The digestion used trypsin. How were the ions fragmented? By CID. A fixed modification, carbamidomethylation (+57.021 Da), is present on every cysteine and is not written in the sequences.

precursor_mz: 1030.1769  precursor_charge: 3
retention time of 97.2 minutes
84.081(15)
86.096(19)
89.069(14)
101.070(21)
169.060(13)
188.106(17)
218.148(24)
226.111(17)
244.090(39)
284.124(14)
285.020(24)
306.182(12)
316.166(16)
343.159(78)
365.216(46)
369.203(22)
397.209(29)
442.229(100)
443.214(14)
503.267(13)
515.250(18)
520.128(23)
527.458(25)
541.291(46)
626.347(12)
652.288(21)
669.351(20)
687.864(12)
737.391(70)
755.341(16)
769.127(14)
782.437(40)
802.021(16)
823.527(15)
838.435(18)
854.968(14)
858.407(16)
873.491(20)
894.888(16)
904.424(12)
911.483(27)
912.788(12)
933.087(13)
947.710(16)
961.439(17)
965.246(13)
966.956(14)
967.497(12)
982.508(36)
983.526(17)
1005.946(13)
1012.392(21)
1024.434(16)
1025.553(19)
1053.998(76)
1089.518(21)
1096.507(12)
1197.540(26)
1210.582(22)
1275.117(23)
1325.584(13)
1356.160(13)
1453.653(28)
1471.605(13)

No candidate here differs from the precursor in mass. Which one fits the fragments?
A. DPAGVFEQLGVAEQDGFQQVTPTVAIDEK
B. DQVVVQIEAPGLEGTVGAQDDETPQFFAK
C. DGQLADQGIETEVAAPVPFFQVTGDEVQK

B (DQVVVQIEAPGLEGTVGAQDDETPQFFAK).

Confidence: 99%
Identified fragments: 84.081: immonium K-NH3, 86.096: immonium L/I, 101.070: immonium Q, 218.148: y(2), 244.090: b(2), 343.159: b(3), 365.216: y(3), 369.203: y(6)^2+, 397.209: PGLE internal, 442.229: b(4), 541.291: b(5), 669.351: b(6), 737.391: y(6), 782.437: b(7), 838.435: y(7), 911.483: b(8), 967.497: y(8), 982.508: b(9), 1053.998: y(20)^2+, 1089.518: y(21)^2+, 1197.540: y(10), 1210.582: y(23)^2+, 1325.584: y(11), 1453.653: y(13)